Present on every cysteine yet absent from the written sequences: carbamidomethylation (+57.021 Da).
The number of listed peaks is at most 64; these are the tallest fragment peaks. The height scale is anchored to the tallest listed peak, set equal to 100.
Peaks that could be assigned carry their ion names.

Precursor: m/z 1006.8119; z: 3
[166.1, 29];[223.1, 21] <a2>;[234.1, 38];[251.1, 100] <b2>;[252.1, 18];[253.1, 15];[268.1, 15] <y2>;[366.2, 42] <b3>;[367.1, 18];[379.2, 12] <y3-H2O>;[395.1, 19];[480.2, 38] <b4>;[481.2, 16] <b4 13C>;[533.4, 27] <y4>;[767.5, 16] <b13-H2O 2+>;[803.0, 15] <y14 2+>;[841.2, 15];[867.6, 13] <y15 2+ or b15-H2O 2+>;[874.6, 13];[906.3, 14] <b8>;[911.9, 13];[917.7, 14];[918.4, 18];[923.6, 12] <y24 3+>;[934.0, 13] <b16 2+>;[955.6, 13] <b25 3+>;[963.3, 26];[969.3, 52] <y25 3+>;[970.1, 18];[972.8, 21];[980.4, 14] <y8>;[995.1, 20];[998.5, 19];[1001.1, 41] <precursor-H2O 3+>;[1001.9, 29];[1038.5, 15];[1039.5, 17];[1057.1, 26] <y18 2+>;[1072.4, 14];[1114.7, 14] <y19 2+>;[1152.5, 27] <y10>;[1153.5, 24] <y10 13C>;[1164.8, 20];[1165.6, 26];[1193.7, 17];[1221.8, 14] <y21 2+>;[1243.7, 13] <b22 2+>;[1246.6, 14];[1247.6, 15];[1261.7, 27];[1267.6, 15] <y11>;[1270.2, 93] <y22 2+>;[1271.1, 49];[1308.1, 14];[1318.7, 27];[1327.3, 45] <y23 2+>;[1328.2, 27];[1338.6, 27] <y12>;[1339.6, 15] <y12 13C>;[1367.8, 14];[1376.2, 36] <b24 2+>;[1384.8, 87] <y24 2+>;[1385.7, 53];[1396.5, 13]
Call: LHDNPLTDENK(+8.01)EHEADTANMSDK(+8.01)ELK(+8.01) (99%)
Formula: C105[13C]18H196N30[15N]6O49S | Calculated mass: 3017.4099 Da | Share of listed intensity explained: 56% | Bonds covered: 15 of 25 | Protein match: N-alpha-acetyltransferase 15, NatA auxiliary subunit (NAA15, Q9BXJ9) | Location: 568-593 | Organism: Homo sapiens

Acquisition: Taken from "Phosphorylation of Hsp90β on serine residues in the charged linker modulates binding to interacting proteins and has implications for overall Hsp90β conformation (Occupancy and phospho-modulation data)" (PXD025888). Source organism: Homo sapiens. Measured on Orbitrap Fusion. Fragments were measured at unit resolution, so match them within 0.5 m/z.